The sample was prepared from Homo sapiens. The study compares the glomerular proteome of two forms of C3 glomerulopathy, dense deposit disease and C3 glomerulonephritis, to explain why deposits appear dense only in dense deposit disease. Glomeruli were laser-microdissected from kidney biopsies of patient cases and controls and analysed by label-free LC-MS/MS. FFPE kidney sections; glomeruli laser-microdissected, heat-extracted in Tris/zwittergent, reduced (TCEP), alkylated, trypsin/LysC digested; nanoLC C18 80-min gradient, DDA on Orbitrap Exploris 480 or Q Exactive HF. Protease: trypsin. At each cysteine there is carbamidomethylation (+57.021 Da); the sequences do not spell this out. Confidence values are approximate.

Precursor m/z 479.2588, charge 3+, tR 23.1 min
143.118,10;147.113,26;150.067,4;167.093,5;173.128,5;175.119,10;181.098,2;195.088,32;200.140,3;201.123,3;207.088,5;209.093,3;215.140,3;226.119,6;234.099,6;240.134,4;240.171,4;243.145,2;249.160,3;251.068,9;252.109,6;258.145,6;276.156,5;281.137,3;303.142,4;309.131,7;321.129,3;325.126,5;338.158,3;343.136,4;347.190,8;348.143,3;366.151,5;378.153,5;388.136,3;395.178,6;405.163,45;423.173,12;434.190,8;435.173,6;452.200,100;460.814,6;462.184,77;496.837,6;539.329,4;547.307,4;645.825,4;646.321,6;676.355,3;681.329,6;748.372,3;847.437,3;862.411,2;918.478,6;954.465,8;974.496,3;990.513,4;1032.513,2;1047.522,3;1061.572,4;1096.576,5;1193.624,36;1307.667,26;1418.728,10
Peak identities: 147.113 (y(1) +K) | 276.156 (y(2) +E) | 347.190 (y(3) +A) | 547.307 (y(5) +TV) | 676.355 (y(6) +E) | 954.465 (y(8) +FM) | 1096.576 (y(9) +K(+14.02)) | 1193.624 (y(10) +P) | 1307.667 (y(11) +N) | 243.145 (b(2) +KN) | 990.513 (b(8)) | 258.145 (y(2)-H2O) | 645.825 (y(11)-NH3++) | 226.119 (b(2)-NH3) | 748.372 (int PK(+14.02)FMET) | 646.321 (y(11)-NH3++ iso1)
Assignment: KNPK(+14.02)FMETVAEK (high)
Mods: methylation on K4
Mass error: +0.3 ppm
Bonds covered: 10 of 11
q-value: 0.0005
From protein: Clusterin (CLU, P10909)
Residues: 426-437
Protein's organism: Homo sapiens
Measured neutral mass: 1434.755 Da
Order not shown by the fragments: F5-M6